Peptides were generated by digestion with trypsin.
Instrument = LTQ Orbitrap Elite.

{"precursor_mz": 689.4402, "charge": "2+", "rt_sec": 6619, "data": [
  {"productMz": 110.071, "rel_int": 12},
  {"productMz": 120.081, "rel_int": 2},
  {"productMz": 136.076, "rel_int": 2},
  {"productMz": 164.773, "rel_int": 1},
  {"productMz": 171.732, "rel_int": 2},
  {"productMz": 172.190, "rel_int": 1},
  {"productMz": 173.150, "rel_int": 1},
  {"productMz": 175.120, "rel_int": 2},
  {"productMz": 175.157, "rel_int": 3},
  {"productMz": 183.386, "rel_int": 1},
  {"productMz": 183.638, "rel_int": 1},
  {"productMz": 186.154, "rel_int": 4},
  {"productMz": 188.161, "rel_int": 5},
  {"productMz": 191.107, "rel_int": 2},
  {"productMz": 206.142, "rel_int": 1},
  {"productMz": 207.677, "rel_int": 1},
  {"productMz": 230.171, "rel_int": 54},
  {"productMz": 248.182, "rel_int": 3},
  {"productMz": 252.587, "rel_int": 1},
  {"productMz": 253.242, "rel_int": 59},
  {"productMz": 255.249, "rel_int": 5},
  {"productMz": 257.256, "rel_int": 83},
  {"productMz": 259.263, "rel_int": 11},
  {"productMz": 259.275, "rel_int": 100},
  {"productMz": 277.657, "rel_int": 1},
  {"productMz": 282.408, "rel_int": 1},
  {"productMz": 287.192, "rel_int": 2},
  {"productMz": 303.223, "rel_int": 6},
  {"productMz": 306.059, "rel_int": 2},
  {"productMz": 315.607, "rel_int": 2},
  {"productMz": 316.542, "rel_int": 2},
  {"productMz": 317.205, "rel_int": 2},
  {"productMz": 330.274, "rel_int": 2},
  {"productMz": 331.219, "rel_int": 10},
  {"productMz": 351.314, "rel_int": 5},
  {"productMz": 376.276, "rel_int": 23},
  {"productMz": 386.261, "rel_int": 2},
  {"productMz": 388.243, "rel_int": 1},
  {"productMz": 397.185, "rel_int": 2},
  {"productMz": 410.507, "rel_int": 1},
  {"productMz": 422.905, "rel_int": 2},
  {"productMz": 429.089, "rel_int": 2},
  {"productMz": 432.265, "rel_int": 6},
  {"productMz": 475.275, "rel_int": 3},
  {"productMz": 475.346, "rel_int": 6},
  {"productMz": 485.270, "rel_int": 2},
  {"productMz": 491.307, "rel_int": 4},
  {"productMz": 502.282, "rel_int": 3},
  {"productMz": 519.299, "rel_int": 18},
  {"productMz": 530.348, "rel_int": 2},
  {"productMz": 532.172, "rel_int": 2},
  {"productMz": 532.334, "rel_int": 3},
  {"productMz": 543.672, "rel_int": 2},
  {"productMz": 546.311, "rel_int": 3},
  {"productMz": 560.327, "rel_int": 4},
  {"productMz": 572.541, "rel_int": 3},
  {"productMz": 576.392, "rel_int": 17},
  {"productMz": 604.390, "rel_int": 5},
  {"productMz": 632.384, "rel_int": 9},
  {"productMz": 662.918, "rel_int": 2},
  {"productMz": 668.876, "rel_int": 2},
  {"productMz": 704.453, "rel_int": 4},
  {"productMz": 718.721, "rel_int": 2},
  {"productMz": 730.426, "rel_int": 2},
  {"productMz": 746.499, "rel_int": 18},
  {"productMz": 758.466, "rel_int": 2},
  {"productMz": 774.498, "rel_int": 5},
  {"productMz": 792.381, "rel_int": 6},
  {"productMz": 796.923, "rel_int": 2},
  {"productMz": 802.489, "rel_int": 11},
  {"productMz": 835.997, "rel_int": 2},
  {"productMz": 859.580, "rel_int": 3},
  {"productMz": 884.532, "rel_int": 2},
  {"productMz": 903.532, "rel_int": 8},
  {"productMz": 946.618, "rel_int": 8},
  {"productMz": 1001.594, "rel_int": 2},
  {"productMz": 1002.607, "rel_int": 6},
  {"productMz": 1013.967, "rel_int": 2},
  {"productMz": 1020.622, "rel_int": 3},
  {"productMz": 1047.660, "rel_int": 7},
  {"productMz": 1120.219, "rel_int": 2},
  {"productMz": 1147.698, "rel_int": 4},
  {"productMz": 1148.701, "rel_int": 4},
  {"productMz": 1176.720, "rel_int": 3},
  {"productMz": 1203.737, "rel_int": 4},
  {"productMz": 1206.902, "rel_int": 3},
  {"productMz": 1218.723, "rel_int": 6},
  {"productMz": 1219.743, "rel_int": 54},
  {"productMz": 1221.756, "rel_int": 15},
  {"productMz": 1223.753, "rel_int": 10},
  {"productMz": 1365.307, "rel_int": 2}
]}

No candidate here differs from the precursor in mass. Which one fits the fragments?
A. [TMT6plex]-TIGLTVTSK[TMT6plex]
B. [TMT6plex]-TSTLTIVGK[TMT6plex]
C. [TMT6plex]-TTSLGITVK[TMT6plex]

Choice C, [TMT6plex]-TTSLGITVK[TMT6plex]. Series b and y, matched ions: 4 for A, 8 for B and 14 for C.

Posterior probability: 99%
Assignments:
230.17 intact tag
376.28 y1
519.30 b3
746.50 y5
576.39 y3
802.49 b6
331.22 b1
632.38 b4
946.62 y7
903.53 b7
1047.66 y8
1002.61 b8
475.35 y2
432.27 b2
303.22 a1
604.39 a4
774.50 a6
491.31 a3
859.58 y6